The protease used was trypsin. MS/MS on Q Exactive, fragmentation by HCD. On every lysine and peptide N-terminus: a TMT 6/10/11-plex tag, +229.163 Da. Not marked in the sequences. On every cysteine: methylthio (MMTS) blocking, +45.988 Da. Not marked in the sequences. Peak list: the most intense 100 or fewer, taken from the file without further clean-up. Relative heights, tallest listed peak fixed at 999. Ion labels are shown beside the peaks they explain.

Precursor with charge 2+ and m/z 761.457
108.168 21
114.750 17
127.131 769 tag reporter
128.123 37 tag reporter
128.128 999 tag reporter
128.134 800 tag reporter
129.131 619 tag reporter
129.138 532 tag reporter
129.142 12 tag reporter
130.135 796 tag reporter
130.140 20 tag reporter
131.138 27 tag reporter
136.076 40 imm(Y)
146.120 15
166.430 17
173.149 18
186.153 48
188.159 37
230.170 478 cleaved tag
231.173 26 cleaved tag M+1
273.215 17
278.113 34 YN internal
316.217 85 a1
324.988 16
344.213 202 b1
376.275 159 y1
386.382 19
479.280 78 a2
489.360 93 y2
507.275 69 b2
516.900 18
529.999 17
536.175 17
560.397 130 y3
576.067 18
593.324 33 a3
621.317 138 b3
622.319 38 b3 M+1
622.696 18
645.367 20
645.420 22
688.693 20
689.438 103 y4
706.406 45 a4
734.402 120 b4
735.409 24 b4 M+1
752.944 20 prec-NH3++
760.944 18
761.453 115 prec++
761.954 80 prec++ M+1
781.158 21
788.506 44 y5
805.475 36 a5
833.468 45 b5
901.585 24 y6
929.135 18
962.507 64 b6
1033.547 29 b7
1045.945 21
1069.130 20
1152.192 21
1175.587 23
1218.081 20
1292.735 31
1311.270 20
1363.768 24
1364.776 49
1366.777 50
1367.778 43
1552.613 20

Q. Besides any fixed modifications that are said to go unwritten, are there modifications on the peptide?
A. No reportable modification.

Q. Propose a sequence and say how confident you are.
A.
1. NYNLVEALK	99%

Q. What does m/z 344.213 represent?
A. Peak m/z 344.213 -> b1: the first residue (N), charge 1+.